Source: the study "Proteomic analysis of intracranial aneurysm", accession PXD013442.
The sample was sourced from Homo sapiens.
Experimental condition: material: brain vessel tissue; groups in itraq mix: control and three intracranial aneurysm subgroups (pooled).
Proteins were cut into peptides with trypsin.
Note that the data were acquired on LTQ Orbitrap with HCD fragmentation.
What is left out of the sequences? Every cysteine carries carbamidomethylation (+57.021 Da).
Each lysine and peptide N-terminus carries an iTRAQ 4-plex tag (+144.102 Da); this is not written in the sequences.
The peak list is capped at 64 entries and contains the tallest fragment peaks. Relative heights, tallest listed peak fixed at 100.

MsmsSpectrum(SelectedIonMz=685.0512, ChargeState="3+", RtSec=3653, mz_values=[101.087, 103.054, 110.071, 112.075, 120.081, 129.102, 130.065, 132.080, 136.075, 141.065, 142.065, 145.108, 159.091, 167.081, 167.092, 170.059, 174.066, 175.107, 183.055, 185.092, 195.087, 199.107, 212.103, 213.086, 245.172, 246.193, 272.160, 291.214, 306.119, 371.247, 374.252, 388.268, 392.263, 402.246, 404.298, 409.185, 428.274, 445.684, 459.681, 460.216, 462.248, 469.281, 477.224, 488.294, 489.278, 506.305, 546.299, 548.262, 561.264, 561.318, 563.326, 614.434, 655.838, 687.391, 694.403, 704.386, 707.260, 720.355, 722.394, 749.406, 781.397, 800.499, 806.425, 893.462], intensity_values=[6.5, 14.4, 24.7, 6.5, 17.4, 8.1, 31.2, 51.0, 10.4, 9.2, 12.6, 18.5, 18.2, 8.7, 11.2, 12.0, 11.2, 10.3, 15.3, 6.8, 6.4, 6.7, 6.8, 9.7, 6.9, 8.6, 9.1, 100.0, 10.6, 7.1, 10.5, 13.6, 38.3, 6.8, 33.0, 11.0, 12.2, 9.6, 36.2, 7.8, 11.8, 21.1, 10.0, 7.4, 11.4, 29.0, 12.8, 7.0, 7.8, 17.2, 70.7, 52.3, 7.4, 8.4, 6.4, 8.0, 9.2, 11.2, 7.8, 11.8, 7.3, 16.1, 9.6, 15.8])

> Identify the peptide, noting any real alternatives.
EGETITEVIHGEPIIK (0.99)

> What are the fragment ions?
291.214 (y_1), 614.434 (y_4), 404.298 (y_2), 110.071 (imm(H)), 469.281 (y_7 2+), 145.108 (intact tag), 800.499 (y_6), 720.355 (b_12 2+), 561.264 (b_4), 460.216 (b_3), 655.838 (b_11 2+)

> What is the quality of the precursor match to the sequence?
The error is -1.4 ppm relative to the theoretical m/z of 685.0522.

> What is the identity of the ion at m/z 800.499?
m/z 800.499 corresponds to y_6, i.e. the last 6 residues (GEPIIK), charge 1+.

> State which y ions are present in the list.
y1, y2, y4, y6 and y7.

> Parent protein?
Periostin (POSTN, Q15063), residues 716 to 731.